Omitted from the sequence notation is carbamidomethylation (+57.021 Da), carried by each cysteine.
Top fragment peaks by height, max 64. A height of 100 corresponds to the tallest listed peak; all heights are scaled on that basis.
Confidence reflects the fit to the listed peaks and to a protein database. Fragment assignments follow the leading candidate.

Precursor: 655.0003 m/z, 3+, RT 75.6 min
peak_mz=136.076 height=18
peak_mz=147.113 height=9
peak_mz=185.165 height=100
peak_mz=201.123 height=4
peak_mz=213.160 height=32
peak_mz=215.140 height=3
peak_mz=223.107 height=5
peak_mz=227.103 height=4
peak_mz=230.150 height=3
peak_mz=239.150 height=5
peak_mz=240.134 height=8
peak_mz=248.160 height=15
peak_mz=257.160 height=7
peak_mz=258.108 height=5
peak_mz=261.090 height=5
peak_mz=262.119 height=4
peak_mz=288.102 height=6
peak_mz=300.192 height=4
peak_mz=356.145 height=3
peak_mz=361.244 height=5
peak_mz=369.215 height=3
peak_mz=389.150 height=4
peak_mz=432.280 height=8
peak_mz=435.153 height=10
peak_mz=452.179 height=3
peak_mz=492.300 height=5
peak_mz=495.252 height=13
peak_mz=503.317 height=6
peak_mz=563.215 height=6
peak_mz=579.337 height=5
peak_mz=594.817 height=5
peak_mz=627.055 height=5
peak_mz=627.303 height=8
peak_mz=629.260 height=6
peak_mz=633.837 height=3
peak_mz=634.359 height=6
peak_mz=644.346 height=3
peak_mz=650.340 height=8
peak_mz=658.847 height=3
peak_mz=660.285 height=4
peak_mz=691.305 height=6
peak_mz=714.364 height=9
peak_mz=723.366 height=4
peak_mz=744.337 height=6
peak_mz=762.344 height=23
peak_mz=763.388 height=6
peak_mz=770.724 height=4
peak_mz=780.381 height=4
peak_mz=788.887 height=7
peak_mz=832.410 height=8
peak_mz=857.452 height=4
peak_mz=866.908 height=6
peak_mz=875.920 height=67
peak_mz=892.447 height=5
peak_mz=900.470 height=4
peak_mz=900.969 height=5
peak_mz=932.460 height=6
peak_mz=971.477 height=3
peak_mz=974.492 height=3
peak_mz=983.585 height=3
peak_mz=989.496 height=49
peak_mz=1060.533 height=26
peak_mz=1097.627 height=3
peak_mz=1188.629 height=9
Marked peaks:
147.113	y1 +K
248.160	y2 +T
361.244	y3 +L
432.280	y4 +A
503.317	y5 +A
634.359	y6 +M
892.447	y8 +EE
989.496	y9 +P
495.252	y9 2+
1060.533	y10 +A
1188.629	y11 +K
594.817	y11 2+
658.847	y12 2+ +Q
723.366	y13 2+ +E
788.887	y14 2+ +M
832.410	y15 2+ +S
875.920	y16 2+ +S
932.460	y17 2+ +I
213.160	b2 +VI
300.192	b3 +S
974.492	b9
230.150	y2-H2O
971.477	y9-H2O
650.340	y12-NH3 2+
714.364	y13-H2O 2+
780.381	y14-NH3 2+
866.908	y16-H2O 2+
369.215	b4-H2O
185.165	a2
201.123	internal-IS
215.140	internal-LT
227.103	internal-PE
257.160	internal-QK
258.108	internal-EQ
261.090	internal-ME
356.145	internal-PEE
389.150	internal-MEQ
435.153	internal-SSME
629.260	internal-PEEMAA
Best hit: VISSMEQKAPEEMAALTK
Chance of being right: 99%
PTMs: none
Molecular formula: C83H143N21O29S2
Calculated mass: 1961.9802 Da
Precursor error: -0.6 ppm
Explained intensity: 76%
Backbone bonds with an ion: 16 of 17
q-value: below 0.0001
Protein: 14-3-3 domain-containing protein (NEMVEDRAFT_v1g165473, A7S252)
Protein positions: 69-86
Measured neutral mass: 1961.979 Da

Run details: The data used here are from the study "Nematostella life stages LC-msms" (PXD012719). Sample from Nematostella vectensis. The protease here was trypsin. Note that the data were acquired on Q Exactive with HCD fragmentation.